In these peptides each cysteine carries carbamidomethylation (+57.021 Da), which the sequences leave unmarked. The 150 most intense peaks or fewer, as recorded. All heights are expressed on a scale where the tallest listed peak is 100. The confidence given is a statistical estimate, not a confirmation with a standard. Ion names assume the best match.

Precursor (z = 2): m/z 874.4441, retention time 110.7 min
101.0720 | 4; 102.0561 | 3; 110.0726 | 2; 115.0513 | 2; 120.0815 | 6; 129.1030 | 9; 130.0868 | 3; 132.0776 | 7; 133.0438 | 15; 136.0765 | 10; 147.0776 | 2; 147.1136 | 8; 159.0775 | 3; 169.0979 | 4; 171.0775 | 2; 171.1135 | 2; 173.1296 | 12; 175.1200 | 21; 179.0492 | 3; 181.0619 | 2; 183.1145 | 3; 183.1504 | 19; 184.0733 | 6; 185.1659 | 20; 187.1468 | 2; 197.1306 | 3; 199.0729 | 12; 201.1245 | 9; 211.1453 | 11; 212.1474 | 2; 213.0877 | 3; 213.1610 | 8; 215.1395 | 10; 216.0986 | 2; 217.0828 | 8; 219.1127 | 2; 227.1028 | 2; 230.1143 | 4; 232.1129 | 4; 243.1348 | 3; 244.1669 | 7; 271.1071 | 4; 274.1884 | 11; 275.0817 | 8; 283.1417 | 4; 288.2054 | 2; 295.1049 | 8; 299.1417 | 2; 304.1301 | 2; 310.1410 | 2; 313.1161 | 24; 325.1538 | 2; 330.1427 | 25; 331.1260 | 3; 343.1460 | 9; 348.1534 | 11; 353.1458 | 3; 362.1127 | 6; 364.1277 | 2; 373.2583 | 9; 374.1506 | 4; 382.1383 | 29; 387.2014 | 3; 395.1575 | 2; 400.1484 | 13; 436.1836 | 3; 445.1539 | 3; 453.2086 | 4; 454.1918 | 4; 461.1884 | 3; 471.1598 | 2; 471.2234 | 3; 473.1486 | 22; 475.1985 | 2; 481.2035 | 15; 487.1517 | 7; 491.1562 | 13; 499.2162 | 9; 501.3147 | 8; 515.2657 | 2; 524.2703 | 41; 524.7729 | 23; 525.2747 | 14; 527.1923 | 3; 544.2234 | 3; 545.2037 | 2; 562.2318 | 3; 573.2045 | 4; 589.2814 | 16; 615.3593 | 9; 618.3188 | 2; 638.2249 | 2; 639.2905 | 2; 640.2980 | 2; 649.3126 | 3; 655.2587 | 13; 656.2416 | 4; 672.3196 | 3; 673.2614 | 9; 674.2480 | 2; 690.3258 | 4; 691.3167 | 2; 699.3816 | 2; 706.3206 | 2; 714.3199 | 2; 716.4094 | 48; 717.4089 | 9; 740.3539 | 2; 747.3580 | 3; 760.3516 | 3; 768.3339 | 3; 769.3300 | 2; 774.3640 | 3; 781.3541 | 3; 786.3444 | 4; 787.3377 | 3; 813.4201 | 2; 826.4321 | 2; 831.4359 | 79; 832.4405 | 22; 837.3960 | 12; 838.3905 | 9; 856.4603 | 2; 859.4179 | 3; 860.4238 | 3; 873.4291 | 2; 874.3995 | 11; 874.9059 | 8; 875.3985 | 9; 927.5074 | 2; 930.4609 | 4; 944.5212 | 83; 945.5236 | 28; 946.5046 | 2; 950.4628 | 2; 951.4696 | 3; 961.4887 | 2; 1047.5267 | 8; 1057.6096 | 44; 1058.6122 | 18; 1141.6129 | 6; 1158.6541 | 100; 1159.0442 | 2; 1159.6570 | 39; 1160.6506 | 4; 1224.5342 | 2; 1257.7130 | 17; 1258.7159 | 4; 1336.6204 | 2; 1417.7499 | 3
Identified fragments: 101.0720: Imm-Q; 102.0561: a1; 133.0438: Imm-C(cam); 173.1296: VT-CO internal; 175.1200: y1; 183.1145: VT-H2O internal; 187.1468: TL-CO internal; 197.1306: TL-H2O internal; 199.0729: b2-H2O; 201.1245: VT internal; 215.1395: TL internal; 216.0986: TN internal; 217.0828: b2; 274.1884: y2; 275.0817: NC internal; 313.1161: b3-H2O; 331.1260: b3; 362.1127: SNC internal; 373.2583: y3; 374.1506: NCV internal; 473.1486: b4-H2O; 475.1985: NCVT internal; 491.1562: b4; 501.3147: y4; 573.2045: b5-NH3; 615.3593: y5; 673.2614: b6-H2O; 674.2480: b6-NH3; 699.3816: y6-NH3; 716.4094: y6; 717.4089: y6 isotope; 786.3444: b7-H2O; 787.3377: b7-NH3; 813.4201: y7-H2O; 831.4359: y7; 832.4405: y7 isotope; 944.5212: y8; 945.5236: y8 isotope; 1057.6096: y9; 1058.6122: y9 isotope; 1158.6541: y10; 1159.6570: y10 isotope; 1160.6506: y10 2nd isotope; 1257.7130: y11; 1258.7159: y11 isotope; 1417.7499: y12
Call: Q(deam)SNCVTLLDTNQVVR
Probability: 98%
Next best: none
Monoisotopic mass: 1746.8570 Da; Share of listed intensity explained: 55%; Cleavages seen: 13 of 14; Protein: von Willebrand factor A domain-containing protein 8 (VWA8, A3KMH1); Order not shown by the fragments: Q1-S2

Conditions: The sample was taken from Homo sapiens. The sample: method: Q Exactive, LC-MS/MS. The digest was prepared with trypsin. The spectra were recorded with HCD fragmentation.